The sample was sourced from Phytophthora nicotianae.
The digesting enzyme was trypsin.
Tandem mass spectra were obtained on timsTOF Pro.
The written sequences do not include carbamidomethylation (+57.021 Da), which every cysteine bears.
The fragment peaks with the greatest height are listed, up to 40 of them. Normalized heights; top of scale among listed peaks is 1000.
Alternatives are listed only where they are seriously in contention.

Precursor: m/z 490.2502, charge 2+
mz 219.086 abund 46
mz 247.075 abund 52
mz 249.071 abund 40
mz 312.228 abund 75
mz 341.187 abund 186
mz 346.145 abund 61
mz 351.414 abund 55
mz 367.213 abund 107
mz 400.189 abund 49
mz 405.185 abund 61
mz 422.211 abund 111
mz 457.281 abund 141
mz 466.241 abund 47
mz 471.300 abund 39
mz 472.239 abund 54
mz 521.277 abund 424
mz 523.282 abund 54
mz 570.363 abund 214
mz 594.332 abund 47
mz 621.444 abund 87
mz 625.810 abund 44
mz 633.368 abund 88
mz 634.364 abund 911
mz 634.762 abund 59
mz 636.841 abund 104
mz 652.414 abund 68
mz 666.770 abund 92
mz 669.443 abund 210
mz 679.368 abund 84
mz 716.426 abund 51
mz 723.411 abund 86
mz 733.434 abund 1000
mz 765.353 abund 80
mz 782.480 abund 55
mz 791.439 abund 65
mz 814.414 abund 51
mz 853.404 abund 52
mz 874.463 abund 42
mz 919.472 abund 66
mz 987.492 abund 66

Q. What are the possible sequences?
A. DMVLVQM[Oxidation]K [95%]

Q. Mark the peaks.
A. 422.211 [y(3)]; 521.277 [y(4)]; 634.364 [y(5)]; 733.434 [y(6)]; 367.213 [y(6)++]; 247.075 [b(2)]; 346.145 [b(3)]; 405.185 [y(3)-NH3]; 457.281 [y(4)-CH4SO]; 570.363 [y(5)-CH4SO]; 312.228 [internal-VLV]

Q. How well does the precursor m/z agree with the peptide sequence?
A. The calculated m/z comes out at 490.2512, for an error of -2.0 ppm.